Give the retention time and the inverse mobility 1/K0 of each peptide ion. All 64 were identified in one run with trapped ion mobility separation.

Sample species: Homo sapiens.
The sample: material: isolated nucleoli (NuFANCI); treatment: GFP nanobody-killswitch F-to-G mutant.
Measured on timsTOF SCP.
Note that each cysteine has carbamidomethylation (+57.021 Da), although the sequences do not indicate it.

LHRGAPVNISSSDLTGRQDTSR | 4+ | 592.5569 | 21.9 min | 0.896
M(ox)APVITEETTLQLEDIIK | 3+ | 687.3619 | 54.0 min | 0.948
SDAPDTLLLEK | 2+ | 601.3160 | 34.1 min | 0.904
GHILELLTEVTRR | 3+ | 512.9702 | 43.7 min | 0.805
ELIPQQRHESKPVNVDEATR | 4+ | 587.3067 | 19.4 min | 0.862
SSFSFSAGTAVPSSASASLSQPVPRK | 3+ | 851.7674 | 37.7 min | 1.105
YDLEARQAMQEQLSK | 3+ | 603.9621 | 28.1 min | 0.815
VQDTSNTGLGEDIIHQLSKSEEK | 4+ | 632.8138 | 40.4 min | 0.890
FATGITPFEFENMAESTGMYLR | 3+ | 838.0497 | 60.5 min | 1.043
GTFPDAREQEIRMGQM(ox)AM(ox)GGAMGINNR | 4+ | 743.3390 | 40.7 min | 0.978
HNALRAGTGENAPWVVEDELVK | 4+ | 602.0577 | 38.4 min | 0.901
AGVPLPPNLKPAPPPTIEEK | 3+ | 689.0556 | 39.1 min | 0.843
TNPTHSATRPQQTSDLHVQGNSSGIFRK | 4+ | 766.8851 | 20.7 min | 0.969
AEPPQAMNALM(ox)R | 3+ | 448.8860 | 25.6 min | 0.756
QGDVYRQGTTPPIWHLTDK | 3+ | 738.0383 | 34.6 min | 0.941
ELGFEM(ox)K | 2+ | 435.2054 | 21.3 min | 0.778
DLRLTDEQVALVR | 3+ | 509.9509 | 37.6 min | 0.789
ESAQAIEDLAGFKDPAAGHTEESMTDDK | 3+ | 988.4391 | 37.1 min | 1.035
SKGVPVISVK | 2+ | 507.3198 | 22.9 min | 0.864
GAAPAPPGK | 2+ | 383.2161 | 11.7 min | 0.690
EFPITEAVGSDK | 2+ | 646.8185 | 33.2 min | 0.924
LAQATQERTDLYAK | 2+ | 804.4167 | 18.0 min | 1.099
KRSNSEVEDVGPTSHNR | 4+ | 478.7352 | 11.4 min | 0.786
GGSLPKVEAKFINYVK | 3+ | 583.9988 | 36.5 min | 0.897
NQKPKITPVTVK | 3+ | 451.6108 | 16.2 min | 0.807
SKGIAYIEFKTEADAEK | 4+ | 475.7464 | 29.3 min | 0.803
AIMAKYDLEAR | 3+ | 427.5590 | 25.7 min | 0.768
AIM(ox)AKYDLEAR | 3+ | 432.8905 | 21.5 min | 0.764
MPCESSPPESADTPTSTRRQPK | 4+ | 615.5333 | 15.3 min | 0.845
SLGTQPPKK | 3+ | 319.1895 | 11.3 min | 0.654
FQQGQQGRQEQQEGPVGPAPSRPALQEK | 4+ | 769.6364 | 20.4 min | 0.935
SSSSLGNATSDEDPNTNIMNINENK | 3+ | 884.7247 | 32.5 min | 0.975
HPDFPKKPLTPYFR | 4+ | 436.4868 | 29.7 min | 0.778
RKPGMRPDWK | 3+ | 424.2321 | 12.7 min | 0.707
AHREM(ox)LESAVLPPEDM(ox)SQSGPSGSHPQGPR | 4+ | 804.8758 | 23.1 min | 1.009
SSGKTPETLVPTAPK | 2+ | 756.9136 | 23.9 min | 1.035
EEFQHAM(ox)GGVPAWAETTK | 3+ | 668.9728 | 29.5 min | 0.843
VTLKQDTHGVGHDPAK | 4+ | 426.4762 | 12.7 min | 0.777
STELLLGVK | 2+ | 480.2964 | 19.7 min | 0.828
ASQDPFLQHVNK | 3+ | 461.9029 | 23.3 min | 0.741
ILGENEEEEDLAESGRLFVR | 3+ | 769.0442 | 42.6 min | 1.030
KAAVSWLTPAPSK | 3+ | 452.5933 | 29.8 min | 0.778
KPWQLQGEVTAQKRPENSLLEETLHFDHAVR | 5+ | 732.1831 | 40.4 min | 0.966
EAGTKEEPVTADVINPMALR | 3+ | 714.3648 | 40.7 min | 0.920
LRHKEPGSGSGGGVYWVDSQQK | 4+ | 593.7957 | 19.4 min | 0.910
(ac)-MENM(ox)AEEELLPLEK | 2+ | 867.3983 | 48.9 min | 1.129
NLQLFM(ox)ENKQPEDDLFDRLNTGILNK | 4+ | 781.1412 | 50.6 min | 0.948
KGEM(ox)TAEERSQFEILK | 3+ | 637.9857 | 25.8 min | 0.886
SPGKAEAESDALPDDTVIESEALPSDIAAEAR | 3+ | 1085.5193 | 44.4 min | 1.086
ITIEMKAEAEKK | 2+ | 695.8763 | 18.9 min | 1.020
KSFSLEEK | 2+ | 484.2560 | 16.7 min | 0.832
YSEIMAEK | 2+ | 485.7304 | 18.5 min | 0.811
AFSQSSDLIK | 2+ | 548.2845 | 25.8 min | 0.881
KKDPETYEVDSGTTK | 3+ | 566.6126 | 12.7 min | 0.798
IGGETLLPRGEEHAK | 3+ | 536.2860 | 21.1 min | 0.829
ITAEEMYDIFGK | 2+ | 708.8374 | 47.2 min | 0.977
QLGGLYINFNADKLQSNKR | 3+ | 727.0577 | 38.4 min | 0.987
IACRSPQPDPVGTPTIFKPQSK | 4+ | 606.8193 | 30.3 min | 0.913
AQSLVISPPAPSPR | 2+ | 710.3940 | 32.8 min | 0.989
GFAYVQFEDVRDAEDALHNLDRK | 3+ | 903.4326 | 46.4 min | 1.089
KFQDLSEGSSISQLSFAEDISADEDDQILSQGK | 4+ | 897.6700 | 49.0 min | 1.041
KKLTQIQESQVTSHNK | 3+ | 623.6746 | 12.8 min | 0.887
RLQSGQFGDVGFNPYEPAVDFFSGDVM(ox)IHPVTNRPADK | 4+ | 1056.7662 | 51.9 min | 1.156
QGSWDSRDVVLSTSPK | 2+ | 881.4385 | 28.6 min | 1.136